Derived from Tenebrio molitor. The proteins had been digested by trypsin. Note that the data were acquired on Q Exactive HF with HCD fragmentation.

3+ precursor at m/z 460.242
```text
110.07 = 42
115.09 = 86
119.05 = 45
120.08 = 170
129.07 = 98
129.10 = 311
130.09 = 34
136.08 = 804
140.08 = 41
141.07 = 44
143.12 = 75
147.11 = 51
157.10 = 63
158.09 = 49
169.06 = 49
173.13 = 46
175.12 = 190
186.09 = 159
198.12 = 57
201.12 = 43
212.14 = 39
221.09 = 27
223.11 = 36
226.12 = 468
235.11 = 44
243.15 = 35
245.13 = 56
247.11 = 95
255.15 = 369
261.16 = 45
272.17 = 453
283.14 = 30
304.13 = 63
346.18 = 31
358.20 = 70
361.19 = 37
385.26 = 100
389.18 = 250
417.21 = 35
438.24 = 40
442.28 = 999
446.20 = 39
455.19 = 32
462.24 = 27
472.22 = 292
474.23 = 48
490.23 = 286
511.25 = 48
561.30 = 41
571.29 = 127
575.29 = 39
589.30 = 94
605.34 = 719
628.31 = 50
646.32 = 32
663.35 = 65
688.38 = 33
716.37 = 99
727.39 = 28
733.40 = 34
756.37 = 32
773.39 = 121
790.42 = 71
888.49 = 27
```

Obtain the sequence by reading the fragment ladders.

Precursor record: m/z 460.242 | charge 3+ | neutral mass 1377.704 Da.

y series, reading in from the C-terminus, initial value water plus a proton (19.018):
y1 175.12: +156.10 = R
y2 272.17: +97.05 = P
y3 385.26: +113.09 = L/I
y4 442.28: +57.02 = G
y5 605.34: +163.06 = Y
y6 733.40: +128.06 = Q
y7 790.42: +57.02 = G
Between the last y ion and the whole peptide (MH+): 588.29 = an unread stretch

b-ion ladder, read starting at the N-terminus, from a single proton (1.007):
b2 226.12: +225.11 = a gap that may be P + Q (this step gives no order)
b3 389.18: +163.06 = Y
b4 490.23: +101.05 = T
b5 589.30: +99.07 = V
b6 646.32: +57.02 = G

The steps fix [gap 225.11]YTVGQYGLPR, where a mass stands for residues that they leave open. Mass does not tell L from I, so L stands for either.

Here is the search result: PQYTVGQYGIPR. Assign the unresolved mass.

- PQ: calculated 225.111, observed 225.11
Its calculated mass is 1377.704 Da, and the precursor gives 1377.704.

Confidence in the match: 99%
Labelled peaks: 129.10 -> internal VG-28, 136.08 -> imm Y, 157.10 -> internal VG, 158.09 -> y1-17, 173.13 -> internal TV-28, 175.12 -> y1, 186.09 -> internal GQ, 198.12 -> a2, 201.12 -> internal TV, 221.09 -> internal YG, 226.12 -> b2, 255.15 -> y2-17, 272.17 -> y2, 361.19 -> a3, 385.26 -> y3, 389.18 -> b3, 442.28 -> y4, 462.24 -> a4, 472.22 -> b4-18, 490.23 -> b4, 561.30 -> a5, 571.29 -> b5-18, 589.30 -> b5, 605.34 -> y5, 628.31 -> b6-18, 646.32 -> b6, 716.37 -> y6-17, 733.40 -> y6, 756.37 -> b7-18, 773.39 -> y7-17, 790.42 -> y7